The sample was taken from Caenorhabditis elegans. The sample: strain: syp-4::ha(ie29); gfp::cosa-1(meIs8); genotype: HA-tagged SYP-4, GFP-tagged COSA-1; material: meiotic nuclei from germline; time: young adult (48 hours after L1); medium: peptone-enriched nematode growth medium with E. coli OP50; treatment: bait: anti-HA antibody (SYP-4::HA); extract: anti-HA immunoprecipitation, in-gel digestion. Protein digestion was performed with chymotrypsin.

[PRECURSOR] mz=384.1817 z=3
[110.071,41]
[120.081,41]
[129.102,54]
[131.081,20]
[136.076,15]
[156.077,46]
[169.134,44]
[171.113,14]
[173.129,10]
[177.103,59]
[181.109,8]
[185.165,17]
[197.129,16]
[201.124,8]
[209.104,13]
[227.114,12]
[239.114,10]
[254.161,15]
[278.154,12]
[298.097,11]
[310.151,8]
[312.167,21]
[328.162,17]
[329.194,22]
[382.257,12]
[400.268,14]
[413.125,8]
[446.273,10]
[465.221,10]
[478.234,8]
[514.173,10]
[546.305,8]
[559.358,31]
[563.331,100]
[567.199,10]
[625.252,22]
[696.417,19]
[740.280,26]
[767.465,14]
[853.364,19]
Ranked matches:
#1 TPVLDC[+57.0215]HTAH (confidence 0.99)
Bond coverage: 7 of 9; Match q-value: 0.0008; Protein's organism: Caenorhabditis elegans; Specificity: one end was not made by the enzyme; Residues whose order the peaks leave open: T1-V3
Peaks accounted for: y1 at 156.077 | imm(H) at 110.071 | y6 at 740.280 | y5 at 625.252 | y7 at 853.364 | y3 at 328.162 | a2 at 171.113 | y2-H2O at 209.104 | y2 at 227.114 | y4 at 465.221 | internal-DC[+57.0215]HT at 514.173 | internal-DC[+57.0215]H at 413.125 | y3-H2O at 310.151